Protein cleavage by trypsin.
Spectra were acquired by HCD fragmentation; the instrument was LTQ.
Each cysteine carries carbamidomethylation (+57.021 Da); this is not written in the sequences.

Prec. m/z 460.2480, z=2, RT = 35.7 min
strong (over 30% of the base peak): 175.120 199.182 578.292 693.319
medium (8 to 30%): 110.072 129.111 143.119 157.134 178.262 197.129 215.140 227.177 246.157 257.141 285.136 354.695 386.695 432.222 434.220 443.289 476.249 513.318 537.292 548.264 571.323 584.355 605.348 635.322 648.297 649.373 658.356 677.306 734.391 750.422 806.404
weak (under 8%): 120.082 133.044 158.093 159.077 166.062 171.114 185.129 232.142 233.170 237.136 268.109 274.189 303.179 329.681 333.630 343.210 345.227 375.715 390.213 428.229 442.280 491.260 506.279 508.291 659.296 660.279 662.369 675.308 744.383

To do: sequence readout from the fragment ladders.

In neutral form, the 2+ precursor at m/z 460.2480 has a mass of 918.481 Da.

We read the y series from the C-terminus, starting from water plus a proton (19.018):
y1 175.120: +156.102 = R
y2 303.179: +128.059 = Q
y3 390.213: +87.034 = S
y4 491.260: +101.047 = T
y5 578.292: +87.032 = S
y6 693.319: +115.027 = D
y7 806.404: +113.085 = L/I
Delta mass, final y ion to intact peptide (MH+): 113.08 = L/I

The assignment is LLDSTSQR, and calculation gives its mass as 918.477 Da. The masses do not tell L from I, so that choice is not read from the ladders.

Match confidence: 99%
Ion assignments:
  158.09 y1-NH3
  175.12 y1
  199.18 a2
  227.18 b2
  303.18 y2
  390.21 y3
  491.26 y4
  578.29 y5
  675.31 y6-H2O
  693.32 y6
  806.40 y7